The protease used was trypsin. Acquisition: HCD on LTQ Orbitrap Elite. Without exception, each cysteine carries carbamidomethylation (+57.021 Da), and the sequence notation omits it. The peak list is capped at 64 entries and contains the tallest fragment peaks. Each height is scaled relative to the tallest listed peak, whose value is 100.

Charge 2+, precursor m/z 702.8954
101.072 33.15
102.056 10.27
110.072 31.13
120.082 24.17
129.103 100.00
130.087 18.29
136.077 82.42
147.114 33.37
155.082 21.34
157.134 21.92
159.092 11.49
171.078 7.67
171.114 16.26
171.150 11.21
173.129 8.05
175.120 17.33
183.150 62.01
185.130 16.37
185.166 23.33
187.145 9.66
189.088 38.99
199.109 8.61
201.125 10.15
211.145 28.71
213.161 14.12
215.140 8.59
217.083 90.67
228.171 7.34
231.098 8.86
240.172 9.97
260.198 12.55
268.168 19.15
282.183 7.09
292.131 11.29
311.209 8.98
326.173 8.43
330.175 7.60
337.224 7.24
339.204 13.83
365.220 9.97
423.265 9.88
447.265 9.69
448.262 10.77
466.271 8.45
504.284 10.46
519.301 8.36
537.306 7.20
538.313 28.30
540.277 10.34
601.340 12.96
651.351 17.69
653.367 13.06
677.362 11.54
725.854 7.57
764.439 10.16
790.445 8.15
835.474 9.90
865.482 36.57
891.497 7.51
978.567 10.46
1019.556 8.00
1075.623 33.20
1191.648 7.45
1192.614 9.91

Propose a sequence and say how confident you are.
1. SELPISNQIYIK, firm

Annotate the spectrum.
imm(Q) (101.072), imm(E) (102.056), y1-H2O (129.103), y1-NH3 (130.087), imm(Y) (136.077), y1 (147.114), a2 (189.088), b2 (217.083), y2 (260.198), y3 (423.265), y9²⁺ (538.313), internal PISNQ (540.277), internal PISNQI (653.367), y7 (865.482), y8 (978.567), y9 (1075.623)